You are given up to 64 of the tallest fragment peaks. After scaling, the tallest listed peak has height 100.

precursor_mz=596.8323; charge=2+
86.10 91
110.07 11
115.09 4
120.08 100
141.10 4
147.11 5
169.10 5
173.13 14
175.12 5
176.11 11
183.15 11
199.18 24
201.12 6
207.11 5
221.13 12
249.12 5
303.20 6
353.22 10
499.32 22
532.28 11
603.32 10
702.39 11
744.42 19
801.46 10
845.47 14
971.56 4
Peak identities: 147.11 (y1 +K); 303.20 (y3 +GV); 499.32 (y5 +PV); 744.42 (y8 +GST); 845.47 (y9 +T); 201.12 (b2 +LS); 173.13 (a2); 221.13 (internal FT-CO); 249.12 (internal FT); 353.22 (internal PVGV); 86.10 (imm L/I); 120.08 (imm F)
Best hit: LSFTGSTPVGVK (confidence 99%)
PTMs: none
Molecular formula: C54H89N13O17
Monoisotopic mass: 1191.6499 Da
Precursor mass error: +0.1 ppm

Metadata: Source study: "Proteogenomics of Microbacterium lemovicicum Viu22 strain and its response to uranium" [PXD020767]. Derived from Microbacterium sp. LEw-1055. Experimental condition: strain: Viu22. Protein cleavage by trypsin. Acquisition was done on Q Exactive HF.